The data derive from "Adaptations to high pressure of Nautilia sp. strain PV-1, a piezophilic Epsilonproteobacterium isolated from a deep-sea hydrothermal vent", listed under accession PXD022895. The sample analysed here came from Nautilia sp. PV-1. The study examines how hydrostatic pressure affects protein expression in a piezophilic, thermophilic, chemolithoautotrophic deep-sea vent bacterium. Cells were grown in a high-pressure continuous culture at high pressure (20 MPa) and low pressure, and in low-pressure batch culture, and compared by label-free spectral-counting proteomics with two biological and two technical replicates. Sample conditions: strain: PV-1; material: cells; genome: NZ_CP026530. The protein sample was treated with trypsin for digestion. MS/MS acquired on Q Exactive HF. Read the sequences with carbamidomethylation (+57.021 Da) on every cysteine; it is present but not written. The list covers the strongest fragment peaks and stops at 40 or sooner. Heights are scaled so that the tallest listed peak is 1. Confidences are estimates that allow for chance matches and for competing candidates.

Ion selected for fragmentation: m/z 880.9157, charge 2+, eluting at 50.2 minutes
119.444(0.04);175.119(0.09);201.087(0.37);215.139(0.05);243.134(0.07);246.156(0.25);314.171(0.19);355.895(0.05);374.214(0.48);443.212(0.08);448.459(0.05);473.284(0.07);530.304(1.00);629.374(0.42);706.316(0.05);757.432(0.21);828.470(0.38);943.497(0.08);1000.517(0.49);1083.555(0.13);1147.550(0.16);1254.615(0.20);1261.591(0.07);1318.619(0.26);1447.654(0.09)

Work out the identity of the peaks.
y1 +R (175.119) | y2 +A (246.156) | y3 +Q (374.214) | y4 +V (473.284) | y5 +G (530.304) | y6 +V (629.374) | y7 +Q (757.432) | y8 +A (828.470) | y9 +D (943.497) | y10 +G (1000.517) | y11 +M(+15.99) (1147.550) | y12 +N (1261.591) | y13 +G (1318.619) | y14 +E (1447.654) | b2 +AE (201.087) | b3 +I (314.171) | b4 +E (443.212) | y11-CH4SO (1083.555) | y13-CH4SO (1254.615) | internal-EI-CO (215.139) | internal-EI (243.134)

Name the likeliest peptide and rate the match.
AEIEGNM(+15.99)GDAQVGVQAR
Probability correct: 99%

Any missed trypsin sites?
No, none.

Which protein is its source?
Protein RecA (recA, B9L7U2, Nautilia profundicola), residues 152 to 168.

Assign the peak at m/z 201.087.
m/z 201.087 is due to b2, that is, the first 2 residues (AE), charge 1+.